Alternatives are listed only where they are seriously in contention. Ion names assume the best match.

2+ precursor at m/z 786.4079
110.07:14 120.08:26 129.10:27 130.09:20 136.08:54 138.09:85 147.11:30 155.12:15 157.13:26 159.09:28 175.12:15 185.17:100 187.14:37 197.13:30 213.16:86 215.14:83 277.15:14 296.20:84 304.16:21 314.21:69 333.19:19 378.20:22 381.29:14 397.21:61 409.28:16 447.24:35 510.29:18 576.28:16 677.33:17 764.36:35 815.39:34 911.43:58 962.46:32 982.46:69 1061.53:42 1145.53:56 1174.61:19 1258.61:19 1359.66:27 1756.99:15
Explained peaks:
y1 +K	147.11
y2 +W	333.19
y3 +N	447.24
y4 +E	576.28
y5 +T	677.33
y6 +S	764.36
y7 +F	911.43
y8 +A	982.46
y9 +Y	1145.53
y10 +L	1258.61
y11 +T	1359.66
b2 +VL	213.16
b3 +T	314.21
y1-H2O	129.10
y1-NH3	130.09
b3-H2O	296.20
b4-H2O	409.28
a2	185.17
internal LT-CO	187.14
internal LT-H2O	197.13
internal LT	215.14
internal LY	277.15
internal TLY	378.20
imm(F)	120.08
imm(Y)	136.08
imm(W)	159.09
Best candidate: VLTLYAFSTENWK [99%]
Formula: C75H110N16O21
Theoretical neutral mass: 1570.8031 Da
Precursor error: -1.2 ppm
Cleavages seen: 11 of 12
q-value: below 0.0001
From protein: Isoprenyl transferase (uppS, O31751)
Residues: 78-90
Species: Bacillus subtilis
Order not shown by the fragments: V1-L2

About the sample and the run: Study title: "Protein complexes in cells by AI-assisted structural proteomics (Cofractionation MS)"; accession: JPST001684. The sample was obtained from Bacillus subtilis subsp. subtilis str. 168. The sample: strain: 168. Proteolytic enzyme: trypsin. The instrument in this experiment was Q Exactive.